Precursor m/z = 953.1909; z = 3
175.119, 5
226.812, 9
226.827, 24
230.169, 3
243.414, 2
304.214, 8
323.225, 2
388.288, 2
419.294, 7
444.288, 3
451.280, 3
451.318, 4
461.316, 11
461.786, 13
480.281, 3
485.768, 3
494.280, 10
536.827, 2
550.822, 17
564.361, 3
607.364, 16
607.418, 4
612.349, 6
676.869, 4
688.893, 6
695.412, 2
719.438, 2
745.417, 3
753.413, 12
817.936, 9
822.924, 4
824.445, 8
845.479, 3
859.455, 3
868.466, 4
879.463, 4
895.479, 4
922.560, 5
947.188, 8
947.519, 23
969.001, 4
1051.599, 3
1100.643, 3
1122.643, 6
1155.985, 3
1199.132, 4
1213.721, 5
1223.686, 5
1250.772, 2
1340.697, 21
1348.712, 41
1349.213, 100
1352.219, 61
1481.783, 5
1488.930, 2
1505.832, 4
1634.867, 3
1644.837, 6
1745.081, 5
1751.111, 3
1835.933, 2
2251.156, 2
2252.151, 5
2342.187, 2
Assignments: 175.119 y1 +R | 607.418 y2 +K[+304.2071] | 304.214 y2++ | 922.560 y5 +SVE | 461.786 y5++ | 1051.599 y6 +E | 1122.643 y7 +A | 1223.686 y8 +T | 612.349 y8++ | 676.869 y9++ +E | 1481.783 y10 +E | 1644.837 y11 +Y | 822.924 y11++ | 879.463 y12++ +L | 1199.132 y19++ | 461.316 b1 +[+304.2071]-R | 845.479 b5 | 494.280 b7++ +AA | 1100.643 b8 +L | 550.822 b8++ | 1213.721 b9 +L | 607.364 b9++ | 688.893 b10++ +Y | 1505.832 b11 +E | 753.413 b11++ | 1634.867 b12 +E | 817.936 b12++ | 868.466 b13++ +T | 2251.156 b18 | 719.438 y3-NH3 | 485.768 b7-NH3++ | 859.455 b13-H2O++ | 947.188 parent-H2O+++ | 947.519 parent-NH3+++ | 2252.151 b18 iso1
Assignment: [+304.2071]-RPASEAALLYEETAESVEK[+304.2071]R
Probability: 99%
Could also be: none found
Precursor mass error: +1.1 ppm
Share of listed intensity explained: 41%
Backbone bonds with an ion: 13 of 19
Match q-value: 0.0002
Order not fixed by the main ion series: P2-E5, S16-E18

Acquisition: Cleavage enzyme: trypsin. The spectra were recorded on Orbitrap Fusion Lumos.